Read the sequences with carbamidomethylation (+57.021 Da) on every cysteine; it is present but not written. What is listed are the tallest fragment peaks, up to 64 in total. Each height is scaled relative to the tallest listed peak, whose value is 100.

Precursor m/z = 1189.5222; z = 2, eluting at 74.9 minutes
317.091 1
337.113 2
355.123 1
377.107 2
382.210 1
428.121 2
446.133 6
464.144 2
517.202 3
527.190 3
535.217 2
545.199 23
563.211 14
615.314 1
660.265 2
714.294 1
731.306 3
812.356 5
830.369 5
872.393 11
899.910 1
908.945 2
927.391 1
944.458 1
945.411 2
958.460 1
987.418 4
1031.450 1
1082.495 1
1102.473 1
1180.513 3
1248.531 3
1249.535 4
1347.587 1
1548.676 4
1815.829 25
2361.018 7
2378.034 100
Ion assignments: y_5 = 615.314 | y_7 = 872.393 | y_8 = 987.418 | y_10 = 1248.531 | y_11 = 1347.587 | y_13 = 1548.676 | y_16 = 1815.829 | b_3 = 377.107 | b_4 = 464.144 | b_5 = 563.211 | b_6 = 660.265 | b_7 = 731.306 | b_8 = 830.369 | b_10 = 1031.450 | y_16-NH3++ = 899.910 | b_4-H2O = 446.133 | b_5-H2O = 545.199 | b_8-H2O = 812.356 | b_9-NH3 = 927.391 | a_5 = 535.217 | precursor-H2O++ = 1180.513 | precursor = 2378.034 | internal PAVN = 382.210 | y_10 isotope = 1249.535
Proposed sequence: ESCSVPAVNSVFNDPCFGTYK, 99%
Elemental formula: C103H152N26O35S2
Matched intensity: 88%
Bond coverage: 11 of 20
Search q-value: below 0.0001
Residues whose order the peaks leave open: E1-C3, N9-S10, F12-N13, P15-C16, F17-K21

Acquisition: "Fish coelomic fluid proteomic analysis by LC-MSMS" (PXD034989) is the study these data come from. The digestion used trypsin. Source instrument: timsTOF Pro.